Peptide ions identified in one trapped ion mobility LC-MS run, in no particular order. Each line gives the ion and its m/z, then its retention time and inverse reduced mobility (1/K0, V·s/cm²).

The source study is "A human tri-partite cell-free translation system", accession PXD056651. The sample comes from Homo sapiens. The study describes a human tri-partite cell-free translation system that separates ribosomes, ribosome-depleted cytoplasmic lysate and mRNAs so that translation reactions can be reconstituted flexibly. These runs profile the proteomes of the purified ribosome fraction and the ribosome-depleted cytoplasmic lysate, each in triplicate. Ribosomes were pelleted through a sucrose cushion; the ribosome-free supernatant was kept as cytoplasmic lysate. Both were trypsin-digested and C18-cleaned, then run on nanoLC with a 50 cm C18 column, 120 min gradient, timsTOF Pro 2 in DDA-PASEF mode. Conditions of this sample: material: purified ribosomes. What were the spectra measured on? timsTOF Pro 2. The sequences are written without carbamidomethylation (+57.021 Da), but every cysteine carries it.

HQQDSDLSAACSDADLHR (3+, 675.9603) RT 27.3 min; 1/K0 = 0.952
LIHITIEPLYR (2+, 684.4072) RT 77.2 min; 1/K0 = 1.003
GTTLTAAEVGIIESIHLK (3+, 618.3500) RT 94.6 min; 1/K0 = 0.907
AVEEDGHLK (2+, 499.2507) RT 11.0 min; 1/K0 = 0.837
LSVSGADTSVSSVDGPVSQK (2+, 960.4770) RT 53.8 min; 1/K0 = 1.113
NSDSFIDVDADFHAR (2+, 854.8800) RT 67.0 min; 1/K0 = 1.099
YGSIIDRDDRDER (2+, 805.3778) RT 21.0 min; 1/K0 = 1.021
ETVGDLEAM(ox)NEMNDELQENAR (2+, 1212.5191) RT 62.4 min; 1/K0 = 1.221
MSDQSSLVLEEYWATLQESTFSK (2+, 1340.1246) RT 104.6 min; 1/K0 = 1.365
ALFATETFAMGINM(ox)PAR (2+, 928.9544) RT 89.2 min; 1/K0 = 1.170
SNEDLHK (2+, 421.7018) RT 7.6 min; 1/K0 = 0.734
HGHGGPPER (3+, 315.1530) RT 3.5 min; 1/K0 = 0.657
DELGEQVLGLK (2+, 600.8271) RT 72.3 min; 1/K0 = 0.915
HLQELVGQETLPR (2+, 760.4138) RT 51.6 min; 1/K0 = 1.031
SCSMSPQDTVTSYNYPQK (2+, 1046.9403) RT 49.0 min; 1/K0 = 1.162
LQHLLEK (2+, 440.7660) RT 20.6 min; 1/K0 = 0.793
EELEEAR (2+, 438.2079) RT 14.1 min; 1/K0 = 0.798
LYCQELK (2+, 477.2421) RT 27.1 min; 1/K0 = 0.831
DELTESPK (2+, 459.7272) RT 18.5 min; 1/K0 = 0.792
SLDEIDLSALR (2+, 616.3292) RT 79.4 min; 1/K0 = 0.899
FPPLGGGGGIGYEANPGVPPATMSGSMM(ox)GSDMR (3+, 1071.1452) RT 90.6 min; 1/K0 = 1.092
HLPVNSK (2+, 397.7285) RT 10.0 min; 1/K0 = 0.764
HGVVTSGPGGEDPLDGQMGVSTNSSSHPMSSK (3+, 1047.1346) RT 51.0 min; 1/K0 = 1.035
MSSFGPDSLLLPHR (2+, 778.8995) RT 76.7 min; 1/K0 = 1.039